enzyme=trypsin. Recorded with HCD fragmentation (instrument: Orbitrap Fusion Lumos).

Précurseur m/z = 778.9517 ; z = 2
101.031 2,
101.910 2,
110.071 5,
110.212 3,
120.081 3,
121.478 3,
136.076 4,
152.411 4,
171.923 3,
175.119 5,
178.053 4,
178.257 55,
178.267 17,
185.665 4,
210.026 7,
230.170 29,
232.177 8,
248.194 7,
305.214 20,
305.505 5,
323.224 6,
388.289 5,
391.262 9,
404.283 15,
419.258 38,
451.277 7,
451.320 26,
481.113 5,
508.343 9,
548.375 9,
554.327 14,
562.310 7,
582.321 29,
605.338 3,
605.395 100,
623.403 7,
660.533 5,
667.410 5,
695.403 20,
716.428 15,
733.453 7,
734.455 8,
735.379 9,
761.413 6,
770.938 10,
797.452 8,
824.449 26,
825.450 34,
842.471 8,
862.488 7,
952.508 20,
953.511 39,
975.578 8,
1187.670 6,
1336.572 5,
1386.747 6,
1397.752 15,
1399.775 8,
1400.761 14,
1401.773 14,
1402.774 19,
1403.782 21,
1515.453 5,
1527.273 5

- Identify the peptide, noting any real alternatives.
  [TMTpro]-NYLEQPGK[TMTpro]
Estimated probability: 0.99

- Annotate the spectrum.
  136.076 -> imm(Y), 305.214 -> intact tag, 391.262 -> a1, 419.258 -> b1, 451.320 -> y1, 508.343 -> y2, 554.327 -> a2, 582.321 -> b2, 605.395 -> y3, 667.410 -> a3, 695.403 -> b3, 716.428 -> y4-NH3, 733.453 -> y4, 824.449 -> b4, 862.488 -> y5, 952.508 -> b5, 975.578 -> y6

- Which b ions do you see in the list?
  b1, b2, b3, b4 and b5.